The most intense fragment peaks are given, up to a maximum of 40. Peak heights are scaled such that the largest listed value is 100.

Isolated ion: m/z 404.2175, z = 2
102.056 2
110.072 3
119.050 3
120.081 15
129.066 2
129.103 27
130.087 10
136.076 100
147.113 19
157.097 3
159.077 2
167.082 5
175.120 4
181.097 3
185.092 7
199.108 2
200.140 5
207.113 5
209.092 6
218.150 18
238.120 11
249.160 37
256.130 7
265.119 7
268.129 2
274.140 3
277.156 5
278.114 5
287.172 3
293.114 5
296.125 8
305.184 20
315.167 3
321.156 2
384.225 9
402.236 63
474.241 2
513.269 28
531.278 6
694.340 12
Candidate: LYEPSAK
P(correct): 95%
PTMs: none | Molecular formula: C37H58N8O12 | Calculated monoisotopic mass: 806.4174 Da | Matched intensity: 86% | Order not shown by the fragments: none
Marked peaks: 102.056 (imm(E)); 129.103 (y_1-H2O); 130.087 (y_1-NH3); 136.076 (imm(Y)); 147.113 (y_1); 157.097 (internal PS-CO); 159.077 (internal SA); 167.082 (internal PS-H2O); 185.092 (internal PS); 200.140 (y_2-H2O); 218.150 (y_2); 238.120 (internal PSA-H2O); 249.160 (a_2); 256.130 (internal PSA); 265.119 (internal YE-CO); 277.156 (b_2); 287.172 (y_3-H2O); 293.114 (internal YE); 305.184 (y_3); 384.225 (y_4-H2O); 402.236 (y_4); 513.269 (y_5-H2O); 531.278 (y_5); 694.340 (y_6)

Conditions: Sample conditions: material: cell pellet. Digestion protease: trypsin. MS used: Q Exactive.